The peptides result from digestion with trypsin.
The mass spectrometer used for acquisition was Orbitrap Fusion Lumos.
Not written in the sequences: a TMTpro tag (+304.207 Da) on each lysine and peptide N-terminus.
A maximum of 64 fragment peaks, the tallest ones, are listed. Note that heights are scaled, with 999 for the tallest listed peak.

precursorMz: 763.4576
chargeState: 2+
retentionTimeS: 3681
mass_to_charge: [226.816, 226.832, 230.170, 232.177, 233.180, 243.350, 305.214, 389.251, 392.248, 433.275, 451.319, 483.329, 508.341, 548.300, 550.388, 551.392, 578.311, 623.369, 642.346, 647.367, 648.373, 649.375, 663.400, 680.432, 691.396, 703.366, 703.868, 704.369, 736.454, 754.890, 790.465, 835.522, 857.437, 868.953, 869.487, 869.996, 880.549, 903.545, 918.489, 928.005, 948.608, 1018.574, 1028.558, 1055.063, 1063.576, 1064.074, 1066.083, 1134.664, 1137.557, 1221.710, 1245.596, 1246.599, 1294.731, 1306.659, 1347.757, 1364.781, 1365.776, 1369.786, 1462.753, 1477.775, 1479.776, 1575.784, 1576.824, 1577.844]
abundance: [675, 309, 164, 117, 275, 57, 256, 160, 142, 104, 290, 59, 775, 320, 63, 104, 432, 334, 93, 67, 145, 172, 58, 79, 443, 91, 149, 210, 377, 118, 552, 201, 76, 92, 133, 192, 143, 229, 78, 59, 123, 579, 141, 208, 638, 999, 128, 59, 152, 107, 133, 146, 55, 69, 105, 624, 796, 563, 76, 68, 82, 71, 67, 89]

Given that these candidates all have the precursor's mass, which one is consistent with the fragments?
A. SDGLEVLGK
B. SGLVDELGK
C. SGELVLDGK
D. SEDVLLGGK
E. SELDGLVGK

C - SGELVLDGK. Tally of matched b and y ions: 5 for A, 5 for B, 13 for C, 5 for D and 5 for E.

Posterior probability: 99%
Peak annotations: 508.341 (y2) | 1018.574 (b7) | 790.465 (b5) | 691.396 (b4) | 578.311 (b3) | 736.454 (y4) | 623.369 (y3) | 451.319 (y1) | 305.214 (tag ion) | 903.545 (b6) | 835.522 (y5) | 392.248 (b1) | 948.608 (y6) | 1134.664 (y8) | 663.400 (a4)